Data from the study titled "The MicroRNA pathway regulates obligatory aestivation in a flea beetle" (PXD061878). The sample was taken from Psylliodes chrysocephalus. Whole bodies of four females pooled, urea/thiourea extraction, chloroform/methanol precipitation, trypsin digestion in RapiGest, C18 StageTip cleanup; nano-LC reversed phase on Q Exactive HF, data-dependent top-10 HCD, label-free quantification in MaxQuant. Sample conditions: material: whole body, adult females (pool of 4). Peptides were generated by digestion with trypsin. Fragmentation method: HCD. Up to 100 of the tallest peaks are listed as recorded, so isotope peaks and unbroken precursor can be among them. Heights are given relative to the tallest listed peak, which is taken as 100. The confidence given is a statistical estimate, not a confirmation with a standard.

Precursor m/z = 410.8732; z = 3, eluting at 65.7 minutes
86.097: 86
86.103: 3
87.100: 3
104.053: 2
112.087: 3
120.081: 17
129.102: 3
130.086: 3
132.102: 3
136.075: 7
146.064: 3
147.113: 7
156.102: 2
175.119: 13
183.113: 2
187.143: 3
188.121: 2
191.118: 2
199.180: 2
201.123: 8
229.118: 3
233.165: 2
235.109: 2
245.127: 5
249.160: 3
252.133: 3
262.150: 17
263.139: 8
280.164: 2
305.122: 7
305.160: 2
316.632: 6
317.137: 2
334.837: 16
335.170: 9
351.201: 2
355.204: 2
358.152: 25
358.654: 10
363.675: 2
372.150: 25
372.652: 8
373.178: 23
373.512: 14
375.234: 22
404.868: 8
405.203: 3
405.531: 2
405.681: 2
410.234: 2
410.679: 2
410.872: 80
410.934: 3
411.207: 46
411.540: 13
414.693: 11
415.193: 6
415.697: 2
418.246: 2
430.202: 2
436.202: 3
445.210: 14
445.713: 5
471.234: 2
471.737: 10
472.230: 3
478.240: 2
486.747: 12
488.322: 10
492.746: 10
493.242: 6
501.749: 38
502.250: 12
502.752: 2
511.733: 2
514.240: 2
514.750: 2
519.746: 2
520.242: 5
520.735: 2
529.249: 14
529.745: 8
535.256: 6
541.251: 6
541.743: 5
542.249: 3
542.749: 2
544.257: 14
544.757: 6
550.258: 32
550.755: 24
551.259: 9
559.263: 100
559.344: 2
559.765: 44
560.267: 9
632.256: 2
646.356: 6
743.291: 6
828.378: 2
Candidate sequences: {"LDLYAELLSR with a calcium ion in place of two protons (+37.947 Da); the site is not settled": "90%"}
Protein's organism: Psylliodes chrysocephalus
What each peak is: 86.10 imm L/I; 87.10 imm L/I iso1; 112.09 imm R-NH3; 136.08 imm Y; 175.12 y1+; 188.12 y3++; 201.12 a2+; 229.12 b2+; 235.11 internal-YA; 245.13 y2-NH3+; 262.15 y2+; 334.84 y8+++; 335.17 y8+++ iso1; 363.68 y6++; 373.18 y9+++; 373.51 y9+++ iso1; 375.23 y3+; 404.87 precursor-H2O+++; 405.20 precursor-H2O+++ iso1; 410.87 precursor+++; 411.21 precursor+++ iso1; 411.54 precursor+++ iso2; 436.20 y7-H2O++; 445.21 y7++; 445.71 y7++ iso1; 488.32 y4+; 492.75 y8-H2O++; 493.24 y8-NH3++; 501.75 y8++; 502.25 y8++ iso1; 502.75 y8++ iso2; 550.26 y9-H2O++; 550.76 y9-H2O++ iso1; 551.26 y9-H2O++ iso2; 559.26 y9++; 559.77 y9++ iso1; 560.27 y9++ iso2; 743.29 b6+